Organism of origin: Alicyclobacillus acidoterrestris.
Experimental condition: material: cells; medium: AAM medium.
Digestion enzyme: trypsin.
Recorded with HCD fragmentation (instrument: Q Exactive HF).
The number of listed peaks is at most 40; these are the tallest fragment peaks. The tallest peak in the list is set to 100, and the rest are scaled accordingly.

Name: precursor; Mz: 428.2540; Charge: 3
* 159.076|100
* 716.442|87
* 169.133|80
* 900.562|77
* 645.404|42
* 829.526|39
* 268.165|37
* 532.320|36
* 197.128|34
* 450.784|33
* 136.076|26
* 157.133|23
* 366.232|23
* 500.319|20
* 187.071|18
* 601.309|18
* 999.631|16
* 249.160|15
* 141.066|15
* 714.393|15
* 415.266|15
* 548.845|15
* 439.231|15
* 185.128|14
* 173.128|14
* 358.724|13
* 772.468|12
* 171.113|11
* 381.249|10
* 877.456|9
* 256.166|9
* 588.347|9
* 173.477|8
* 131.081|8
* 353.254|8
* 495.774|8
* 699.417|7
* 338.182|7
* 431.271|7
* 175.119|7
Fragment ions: y3 +RQK = 431.271, y4 +T = 532.320, y5 +L = 645.404, y6 +A = 716.442, y6 2+ = 358.724, y7 +L = 829.526, y7 2+ = 415.266, y8 +A = 900.562, y8 2+ = 450.784, y9 +V = 999.631, y9 2+ = 500.319, y10 2+ +P = 548.845, y10 3+ = 366.232, b2 +DA = 187.071, y6-NH3 = 699.417, a2 = 159.076, int. AL-CO = 157.133, int. PV-CO = 169.133, int. VA = 171.113, int. AL = 185.128, int. PV = 197.128, int. ALA = 256.166, int. APV = 268.165, int. PVAL = 381.249
Putative peptide: DAPVALALTRQK (99%)
Modified residues: none; Error: -0.2 ppm; Matched intensity: 80%; Neutral mass: 1281.740 Da; Order not shown by the fragments: D1-A2, R10-K12